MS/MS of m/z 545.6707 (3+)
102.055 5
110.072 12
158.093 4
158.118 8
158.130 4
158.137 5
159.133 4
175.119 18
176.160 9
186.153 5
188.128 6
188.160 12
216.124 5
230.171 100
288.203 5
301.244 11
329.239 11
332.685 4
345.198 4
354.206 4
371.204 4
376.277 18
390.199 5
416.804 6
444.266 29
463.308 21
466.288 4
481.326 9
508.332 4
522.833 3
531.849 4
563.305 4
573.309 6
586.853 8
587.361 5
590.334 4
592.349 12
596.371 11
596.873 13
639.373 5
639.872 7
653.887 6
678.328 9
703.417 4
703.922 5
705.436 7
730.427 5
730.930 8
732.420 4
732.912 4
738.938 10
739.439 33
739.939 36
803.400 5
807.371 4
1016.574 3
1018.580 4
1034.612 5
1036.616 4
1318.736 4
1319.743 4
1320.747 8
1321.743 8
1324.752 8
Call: [TMT6plex]-VDEK[TMT6plex]LESK[TMT6plex] (very strong)
Mods: a TMT 6/10/11-plex tag on the N-terminus, a TMT 6/10/11-plex tag on K4 and a TMT 6/10/11-plex tag on K8
Chemical formula: C64[13C]12H130N13[15N]3O22
Mass error: +2.7 ppm
Matched intensity: 44%
Cleavages seen: 7 of 7
Protein: Ribosome quality control complex subunit NEMF (Nemf, Q8CCP0)
Position in protein: 213-220
Species: Mus musculus
Peak identities: immonium E at 102.055 | intact tag at 230.171 | a1+ at 301.244 | b1+ at 329.239 | y1+ at 376.277 | b2+ at 444.266 | y2+ at 463.308 | y5++ at 531.849 | b3+ at 573.309 | b6++ at 586.853 | y6-H2O++ at 587.361 | y3+ at 592.349 | y6++ at 596.371 | y6++ isotope at 596.873 | y7++ at 653.887 | y4+ at 705.436

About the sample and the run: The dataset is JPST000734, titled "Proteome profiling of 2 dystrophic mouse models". Source organism: Mus musculus. The sample: strain: C57BL/6 background; material: tibialis anterior muscle; health: mixed: healthy and Duchenne muscular dystrophy models; time: 80 weeks of age; multiplexed genotypes: wild type, mdx, mdx52 (3 mice each); fraction: IEF fraction 62. The proteins underwent trypsin digestion. Instrument and fragmentation method: Q Exactive, HCD.